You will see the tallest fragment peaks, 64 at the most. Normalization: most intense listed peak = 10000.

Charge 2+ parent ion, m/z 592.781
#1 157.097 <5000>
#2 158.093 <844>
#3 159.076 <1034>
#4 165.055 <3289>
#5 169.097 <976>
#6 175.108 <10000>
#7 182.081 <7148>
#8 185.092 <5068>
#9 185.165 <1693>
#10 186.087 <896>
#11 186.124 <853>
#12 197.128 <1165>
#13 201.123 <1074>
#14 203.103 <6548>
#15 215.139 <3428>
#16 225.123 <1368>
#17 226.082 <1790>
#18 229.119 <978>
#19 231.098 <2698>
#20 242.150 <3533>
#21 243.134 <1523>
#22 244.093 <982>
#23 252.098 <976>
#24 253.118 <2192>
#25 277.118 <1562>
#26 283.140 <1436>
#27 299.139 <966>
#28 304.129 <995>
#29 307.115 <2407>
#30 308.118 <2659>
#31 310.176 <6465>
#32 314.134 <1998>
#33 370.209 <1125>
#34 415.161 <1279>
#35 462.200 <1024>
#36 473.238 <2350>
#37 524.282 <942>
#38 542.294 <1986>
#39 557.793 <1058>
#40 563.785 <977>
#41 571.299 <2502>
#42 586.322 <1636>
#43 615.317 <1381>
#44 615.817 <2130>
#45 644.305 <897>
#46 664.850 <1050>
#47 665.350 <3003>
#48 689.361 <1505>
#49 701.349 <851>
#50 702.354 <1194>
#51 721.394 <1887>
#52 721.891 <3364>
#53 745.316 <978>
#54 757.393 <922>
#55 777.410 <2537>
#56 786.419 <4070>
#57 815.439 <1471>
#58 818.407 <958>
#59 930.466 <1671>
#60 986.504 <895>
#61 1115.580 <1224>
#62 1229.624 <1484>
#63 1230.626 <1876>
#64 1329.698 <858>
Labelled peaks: 182.081 (y1), 225.123 (b2-NH3), 242.150 (b2), 253.118 (y2), 370.209 (b3), 524.282 (b5-H2O), 542.294 (b5), 689.361 (b6), 818.407 (b7)
Suggested sequence: LQQTAFENAY, probability 0.99
Modifications: none
Elemental formula: C53H77N13O18
Calculated mass: 1183.5510 Da
Matched intensity: 15%
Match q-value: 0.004
Protein: Serine-protein kinase ATM (ATM, Q13315)
Position in protein: 1115-1124
Organism: Homo sapiens
Measured neutral mass: 1183.547 Da
Order taken from the database: L1-Q2, T4-A5

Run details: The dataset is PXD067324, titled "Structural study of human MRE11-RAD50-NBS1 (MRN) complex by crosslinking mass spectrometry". Derived from Homo sapiens. Crosslinking mass spectrometry of purified recombinant human MRE11-RAD50-NBS1 (MRN) complex bound to DNA in the presence of ATM, to support cryo-EM structural models of DNA end sensing. One crosslinked gel sample was injected twice with two stepped collision energy settings. Sample conditions: material: purified recombinant MRN complex with ATM and DNA; strain: Expi293F (expression host); treatment: BS3 crosslinking with 80 bp dsDNA, ATP and ATM; extract: in-gel trypsin digest. The peptides result from digestion with trypsin. The instrument was Orbitrap Exploris 480. Note that fragments of known charge are reported as if singly charged.